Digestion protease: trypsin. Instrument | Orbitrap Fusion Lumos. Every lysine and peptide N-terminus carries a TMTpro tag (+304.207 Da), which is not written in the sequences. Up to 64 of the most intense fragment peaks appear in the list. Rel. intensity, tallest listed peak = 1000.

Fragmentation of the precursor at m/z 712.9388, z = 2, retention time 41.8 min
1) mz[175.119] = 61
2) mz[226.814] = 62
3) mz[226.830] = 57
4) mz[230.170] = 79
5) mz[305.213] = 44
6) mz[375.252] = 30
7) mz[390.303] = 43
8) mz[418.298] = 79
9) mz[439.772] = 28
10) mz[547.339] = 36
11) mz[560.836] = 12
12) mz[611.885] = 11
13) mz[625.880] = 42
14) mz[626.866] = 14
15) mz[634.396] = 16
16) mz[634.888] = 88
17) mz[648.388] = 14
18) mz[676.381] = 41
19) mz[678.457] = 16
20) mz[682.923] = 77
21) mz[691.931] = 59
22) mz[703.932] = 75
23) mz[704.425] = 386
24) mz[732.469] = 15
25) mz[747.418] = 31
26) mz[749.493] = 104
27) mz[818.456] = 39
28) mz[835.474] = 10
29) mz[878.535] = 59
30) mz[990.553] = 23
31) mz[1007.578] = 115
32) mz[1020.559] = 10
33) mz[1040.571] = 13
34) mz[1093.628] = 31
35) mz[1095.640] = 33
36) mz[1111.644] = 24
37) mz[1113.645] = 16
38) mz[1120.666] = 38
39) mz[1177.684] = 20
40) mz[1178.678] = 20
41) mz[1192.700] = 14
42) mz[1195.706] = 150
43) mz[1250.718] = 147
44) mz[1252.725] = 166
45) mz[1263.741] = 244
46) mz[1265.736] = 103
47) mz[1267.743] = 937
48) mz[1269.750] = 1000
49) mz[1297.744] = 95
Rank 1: LEEAAKR
ID confidence: very strong
Elemental formula: C50[13C]14H111N13[15N]4O18; Bonds covered: 6 of 6; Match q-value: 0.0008; Residues whose order the peaks leave open: none
Identified fragments:
1) mz[175.119] = 61 = y1
2) mz[226.814] = 62 = ?
3) mz[226.830] = 57 = ?
4) mz[230.170] = 79 = ?
5) mz[305.213] = 44 = whole tag
6) mz[375.252] = 30 = y4++
7) mz[390.303] = 43 = a1
8) mz[418.298] = 79 = b1
9) mz[439.772] = 28 = y5++
10) mz[547.339] = 36 = b2
11) mz[560.836] = 12 = ?
12) mz[611.885] = 11 = ?
13) mz[625.880] = 42 = b6++
14) mz[626.866] = 14 = ?
15) mz[634.396] = 16 = ?
16) mz[634.888] = 88 = ?
17) mz[648.388] = 14 = a3
18) mz[676.381] = 41 = b3
19) mz[678.457] = 16 = y3
20) mz[682.923] = 77 = ?
21) mz[691.931] = 59 = ?
22) mz[703.932] = 75 = prec-H2O++
23) mz[704.425] = 386 = prec-NH3++
24) mz[732.469] = 15 = y4-NH3
25) mz[747.418] = 31 = b4
26) mz[749.493] = 104 = y4
27) mz[818.456] = 39 = b5
28) mz[835.474] = 10 = ?
29) mz[878.535] = 59 = y5
30) mz[990.553] = 23 = y6-NH3
31) mz[1007.578] = 115 = y6
32) mz[1020.559] = 10 = ?
33) mz[1040.571] = 13 = ?
34) mz[1093.628] = 31 = ?
35) mz[1095.640] = 33 = ?
36) mz[1111.644] = 24 = ?
37) mz[1113.645] = 16 = ?
38) mz[1120.666] = 38 = ?
39) mz[1177.684] = 20 = ?
40) mz[1178.678] = 20 = ?
41) mz[1192.700] = 14 = ?
42) mz[1195.706] = 150 = ?
43) mz[1250.718] = 147 = ?
44) mz[1252.725] = 166 = ?
45) mz[1263.741] = 244 = ?
46) mz[1265.736] = 103 = ?
47) mz[1267.743] = 937 = ?
48) mz[1269.750] = 1000 = ?
49) mz[1297.744] = 95 = ?